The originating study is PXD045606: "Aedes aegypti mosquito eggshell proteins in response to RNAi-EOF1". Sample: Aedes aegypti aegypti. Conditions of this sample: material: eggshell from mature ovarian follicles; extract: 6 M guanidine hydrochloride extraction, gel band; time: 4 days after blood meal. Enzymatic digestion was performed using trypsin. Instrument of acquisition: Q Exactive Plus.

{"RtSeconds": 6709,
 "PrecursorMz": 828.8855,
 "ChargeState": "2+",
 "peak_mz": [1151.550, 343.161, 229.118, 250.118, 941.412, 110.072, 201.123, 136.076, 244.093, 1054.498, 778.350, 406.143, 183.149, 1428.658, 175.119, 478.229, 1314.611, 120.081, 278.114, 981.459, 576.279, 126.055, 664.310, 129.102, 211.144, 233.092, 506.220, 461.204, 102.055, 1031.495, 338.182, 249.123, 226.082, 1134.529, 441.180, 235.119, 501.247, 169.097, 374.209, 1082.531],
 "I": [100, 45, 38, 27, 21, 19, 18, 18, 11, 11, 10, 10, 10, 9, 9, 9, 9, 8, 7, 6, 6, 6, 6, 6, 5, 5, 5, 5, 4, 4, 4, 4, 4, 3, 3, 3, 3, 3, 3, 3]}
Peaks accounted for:
* 175.119 = y1
* 338.182 = y2
* 501.247 = y3
* 664.310 = y4
* 778.350 = y5
* 941.412 = y6
* 1054.498 = y7
* 1151.550 = y8
* 576.279 = y8++
* 1314.611 = y9
* 1428.658 = y10
* 229.118 = b2
* 343.161 = b3
* 506.220 = b4
* 1134.529 = y8-NH3
* 201.123 = a2
* 478.229 = a4
* 183.149 = internal-PI-CO
* 211.144 = internal-PI
* 226.082 = internal-EN-H2O
* 244.093 = internal-EN
* 250.118 = internal-NY-CO
* 278.114 = internal-NY
* 374.209 = internal-YPI
* 441.180 = internal-YNY
* 102.055 = E immonium
* 136.076 = Y immonium
Match: VENYPIYNYYYR
Match confidence: 99%
PTMs: none; Calculated mass: 1655.7620 Da; Precursor mass error: -3.4 ppm; Cleavages seen: 10 of 11